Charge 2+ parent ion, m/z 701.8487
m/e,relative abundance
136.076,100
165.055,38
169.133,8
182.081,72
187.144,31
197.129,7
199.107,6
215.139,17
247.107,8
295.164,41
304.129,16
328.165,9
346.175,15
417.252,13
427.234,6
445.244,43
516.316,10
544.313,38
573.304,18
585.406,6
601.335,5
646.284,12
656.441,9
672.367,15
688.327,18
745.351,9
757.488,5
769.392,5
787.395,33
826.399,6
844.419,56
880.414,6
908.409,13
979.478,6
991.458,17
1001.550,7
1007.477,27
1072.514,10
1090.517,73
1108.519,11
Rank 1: VPTFVGADGYTLY
Confidence: near certain
Theoretical neutral mass: 1401.6816 Da
Precursor error: +0.9 ppm
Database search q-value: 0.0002
Peptide ends: one end was not made by the enzyme
Order not fixed by the main ion series: V1-P2, T3-F4
What each peak is: {"182.08": "y1", "295.16": "y2", "197.13": "b2", "445.24": "b4", "544.31": "b5", "601.34": "b6", "672.37": "b7", "787.40": "b8", "844.42": "b9", "1007.48": "b10", "1108.52": "b11", "427.23": "b4-H2O", "769.39": "b8-H2O", "826.40": "b9-H2O", "1090.52": "b11-H2O", "169.13": "a2", "417.25": "a4", "516.32": "a5", "187.14": "internal TL-CO", "199.11": "internal PT", "215.14": "internal TL", "328.17": "internal PTF-H2O", "346.18": "internal PTF", "573.30": "internal PTFVGA", "136.08": "immonium Y"}

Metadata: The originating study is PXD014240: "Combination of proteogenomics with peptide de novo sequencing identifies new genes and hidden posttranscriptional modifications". The biological material was derived from Sordaria macrospora. Recorded for this sample: strain: R19027 (wild type); genotype: wild type; genome: PRJNA391581; material: mycelium; time: 7 days; medium: BMM liquid medium; method: trypsin digestion, pH 8. Protein digestion was performed with trypsin.